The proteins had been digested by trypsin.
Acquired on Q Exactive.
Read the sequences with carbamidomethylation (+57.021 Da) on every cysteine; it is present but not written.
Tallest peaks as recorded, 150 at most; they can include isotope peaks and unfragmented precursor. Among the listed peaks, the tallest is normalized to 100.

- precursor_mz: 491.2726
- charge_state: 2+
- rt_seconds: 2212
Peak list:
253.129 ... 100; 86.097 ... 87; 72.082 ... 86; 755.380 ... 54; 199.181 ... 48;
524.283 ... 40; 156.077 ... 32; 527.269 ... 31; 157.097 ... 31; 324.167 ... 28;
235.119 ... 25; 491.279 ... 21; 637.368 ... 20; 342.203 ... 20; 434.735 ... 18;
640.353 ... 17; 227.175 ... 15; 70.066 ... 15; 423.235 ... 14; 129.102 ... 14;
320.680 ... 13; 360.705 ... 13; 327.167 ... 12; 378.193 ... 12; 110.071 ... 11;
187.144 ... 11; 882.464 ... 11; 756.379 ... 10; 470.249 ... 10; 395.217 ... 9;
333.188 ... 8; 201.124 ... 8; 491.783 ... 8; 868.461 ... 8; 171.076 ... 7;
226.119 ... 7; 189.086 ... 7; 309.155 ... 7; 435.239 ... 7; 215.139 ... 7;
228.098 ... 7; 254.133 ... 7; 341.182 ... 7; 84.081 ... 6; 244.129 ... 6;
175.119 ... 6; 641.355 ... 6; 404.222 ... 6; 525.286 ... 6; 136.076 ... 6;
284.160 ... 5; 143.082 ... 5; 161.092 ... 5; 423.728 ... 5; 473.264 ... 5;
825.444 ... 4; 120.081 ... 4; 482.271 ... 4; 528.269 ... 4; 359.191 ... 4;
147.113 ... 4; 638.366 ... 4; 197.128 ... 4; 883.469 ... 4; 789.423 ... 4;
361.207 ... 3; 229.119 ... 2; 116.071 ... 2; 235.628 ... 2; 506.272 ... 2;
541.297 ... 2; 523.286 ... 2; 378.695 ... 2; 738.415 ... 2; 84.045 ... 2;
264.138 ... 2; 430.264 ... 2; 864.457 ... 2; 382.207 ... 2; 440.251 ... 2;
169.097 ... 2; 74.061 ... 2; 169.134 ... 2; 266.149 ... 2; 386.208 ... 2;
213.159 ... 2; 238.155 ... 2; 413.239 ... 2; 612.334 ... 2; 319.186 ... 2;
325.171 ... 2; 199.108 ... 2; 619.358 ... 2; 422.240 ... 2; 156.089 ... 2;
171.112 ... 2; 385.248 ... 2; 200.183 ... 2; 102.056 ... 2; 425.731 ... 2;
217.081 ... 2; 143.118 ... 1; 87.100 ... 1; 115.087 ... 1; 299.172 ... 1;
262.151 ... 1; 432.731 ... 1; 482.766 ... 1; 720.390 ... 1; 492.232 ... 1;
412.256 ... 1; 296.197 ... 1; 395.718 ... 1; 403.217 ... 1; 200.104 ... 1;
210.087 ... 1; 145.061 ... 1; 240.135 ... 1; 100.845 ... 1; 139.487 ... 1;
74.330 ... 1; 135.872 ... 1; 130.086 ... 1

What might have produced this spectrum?
VGSTLTVAPH
Certainty: very strong

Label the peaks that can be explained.
ion	m/z
Imm-P	70.066
Imm-V	72.082
Imm-T	74.061
Imm-L/I	86.097
Imm-L/I M+1	87.100
Imm-H	110.071
a2	129.102
internal VA-CO	143.118
internal GS	145.061
y1	156.077
b2	157.097
internal ST-CO	161.092
internal AP	169.097
internal ST-H2O	171.076
internal VA	171.112
internal TL-CO	187.144
internal ST	189.086
internal TL-H2O	197.128
internal TV	201.124
internal TL	215.139
b3-H2O	226.119
y2-H2O	235.119
b3	244.129
y2	253.129
y2 M+1	254.133
y6(2+)	319.186
y3	324.167
y3 M+1	325.171
b4-H2O	327.167
internal GSTL	359.191
y7-H2O(2+)	360.705
y7-H2O(2+) M+1	361.207
internal LTVA	385.248
internal STLT	403.217
y8-H2O(2+)	404.222
y4	423.235
y9-H2O(2+)	432.731
b5-H2O	440.251
parent-H2O(2+)	482.271
y5-H2O	506.272
y5	524.283
y5 M+1	525.286
b6-H2O	541.297
y6-H2O	619.358
y6	637.368
y6 M+1	638.366
y7	738.415
y8	825.444
y9-H2O	864.457
y9	882.464
y9 M+1	883.469